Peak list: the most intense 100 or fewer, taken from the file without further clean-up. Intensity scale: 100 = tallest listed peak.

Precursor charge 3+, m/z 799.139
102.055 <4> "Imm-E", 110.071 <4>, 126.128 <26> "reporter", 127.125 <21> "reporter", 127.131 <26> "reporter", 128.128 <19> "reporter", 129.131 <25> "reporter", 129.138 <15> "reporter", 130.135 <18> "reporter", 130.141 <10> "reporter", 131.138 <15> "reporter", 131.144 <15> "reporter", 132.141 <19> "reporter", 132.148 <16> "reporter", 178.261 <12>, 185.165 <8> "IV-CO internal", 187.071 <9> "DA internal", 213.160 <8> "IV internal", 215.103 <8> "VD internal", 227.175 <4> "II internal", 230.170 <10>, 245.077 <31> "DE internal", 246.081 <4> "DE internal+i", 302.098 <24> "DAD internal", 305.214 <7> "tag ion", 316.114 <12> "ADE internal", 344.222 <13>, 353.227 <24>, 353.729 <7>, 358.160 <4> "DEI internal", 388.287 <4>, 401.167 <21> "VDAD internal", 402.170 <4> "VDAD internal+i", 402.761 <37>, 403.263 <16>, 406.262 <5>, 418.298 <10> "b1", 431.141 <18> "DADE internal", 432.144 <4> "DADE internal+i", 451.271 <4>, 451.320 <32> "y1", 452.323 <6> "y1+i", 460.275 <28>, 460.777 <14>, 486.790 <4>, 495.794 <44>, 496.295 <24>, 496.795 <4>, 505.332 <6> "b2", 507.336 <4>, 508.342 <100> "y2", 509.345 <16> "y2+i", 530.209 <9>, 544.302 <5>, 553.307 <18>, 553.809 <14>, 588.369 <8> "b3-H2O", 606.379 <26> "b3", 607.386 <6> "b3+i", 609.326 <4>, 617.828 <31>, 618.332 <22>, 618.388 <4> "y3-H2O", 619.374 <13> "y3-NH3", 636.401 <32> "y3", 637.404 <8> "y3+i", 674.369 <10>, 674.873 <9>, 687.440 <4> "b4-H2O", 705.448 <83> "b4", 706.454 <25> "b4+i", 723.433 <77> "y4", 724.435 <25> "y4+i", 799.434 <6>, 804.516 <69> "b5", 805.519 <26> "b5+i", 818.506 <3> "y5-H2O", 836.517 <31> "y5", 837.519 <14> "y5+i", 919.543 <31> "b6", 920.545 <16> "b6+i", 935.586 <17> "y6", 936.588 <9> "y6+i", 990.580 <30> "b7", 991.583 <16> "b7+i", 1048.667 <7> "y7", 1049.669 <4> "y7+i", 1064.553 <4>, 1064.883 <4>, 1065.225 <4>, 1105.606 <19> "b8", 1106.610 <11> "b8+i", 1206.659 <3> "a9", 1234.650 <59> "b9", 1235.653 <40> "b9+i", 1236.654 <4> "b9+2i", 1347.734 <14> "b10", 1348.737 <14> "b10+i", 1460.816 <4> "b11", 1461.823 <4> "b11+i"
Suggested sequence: (+304.21)-LSTVVDADEIIVLSQGK(+304.21)
How sure: 99%
Not ruled out: none in contention
Chemical formula: C94[13C]14H185N21[15N]4O34
Matched intensity: 77%
Cleavages seen: 16 of 16
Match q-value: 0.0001
From protein: Iron-sulfur clusters transporter ABCB7, mitochondrial (Abcb7, Q61102)
Residues: 667-683
Taxon: Mus musculus
Precursor neutral mass: 2394.395 Da
Stretches of unproven order: none

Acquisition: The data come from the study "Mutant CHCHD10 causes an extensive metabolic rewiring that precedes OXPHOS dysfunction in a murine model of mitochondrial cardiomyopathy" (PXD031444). This one is from Mus musculus. Digestion enzyme: trypsin. Instrument: Orbitrap Fusion Lumos (fragmentation by HCD).